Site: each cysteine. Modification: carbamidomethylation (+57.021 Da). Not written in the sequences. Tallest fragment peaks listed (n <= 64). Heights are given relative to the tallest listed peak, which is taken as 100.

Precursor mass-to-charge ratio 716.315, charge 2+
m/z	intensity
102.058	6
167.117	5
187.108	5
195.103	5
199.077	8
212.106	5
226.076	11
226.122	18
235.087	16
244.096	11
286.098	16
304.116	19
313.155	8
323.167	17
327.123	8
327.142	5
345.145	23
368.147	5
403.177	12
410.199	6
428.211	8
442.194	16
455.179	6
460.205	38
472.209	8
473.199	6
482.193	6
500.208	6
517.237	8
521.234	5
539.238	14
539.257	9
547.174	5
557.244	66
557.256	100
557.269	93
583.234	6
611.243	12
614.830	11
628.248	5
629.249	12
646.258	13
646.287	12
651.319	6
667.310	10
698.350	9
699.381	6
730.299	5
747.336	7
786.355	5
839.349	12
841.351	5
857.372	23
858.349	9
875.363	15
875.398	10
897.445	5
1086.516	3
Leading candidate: TSDVNETQPPQSE
Confidence: 0.90
Chemical formula: C57H90N16O27 | Calculated monoisotopic mass: 1430.6161 Da | Cleavages seen: 6 of 12 | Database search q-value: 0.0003 | From protein: Myosin-10 (MYH10, P35580) | Taxon: Homo sapiens | Precursor neutral mass: 1430.615 Da | Residues whose order the peaks leave open: T1-D3, N5-E6, T7-Q8, P10-Q11, S12-E13
Annotation:
m/z 235.087: y2
m/z 286.098: b3-H2O
m/z 304.116: b3
m/z 323.167: internal QPP
m/z 345.145: y3-H2O
m/z 403.177: b4
m/z 410.199: internal PPQS
m/z 442.194: y4-H2O
m/z 460.205: y4
m/z 500.208: b5-NH3
m/z 539.238: y5-H2O
m/z 557.256: y5
m/z 628.248: b6-H2O
m/z 629.249: b6-NH3
m/z 646.258: b6
m/z 667.310: y6-H2O
m/z 730.299: b7-NH3
m/z 786.355: y7
m/z 857.372: b8-H2O
m/z 858.349: b8-NH3
m/z 875.363: b8

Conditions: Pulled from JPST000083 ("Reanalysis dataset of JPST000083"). The sample derives from Homo sapiens. Deep proteome profiling of a human induced pluripotent stem cell line by single-shot LC-MS/MS on a two-meter monolithic silica C18 capillary column without prefractionation. there are no experimental groups. Recorded for this sample: strain: 414C2 induced pluripotent stem cell line; material: cells. Digestion enzyme: trypsin. Instrument used: TripleTOF 5600.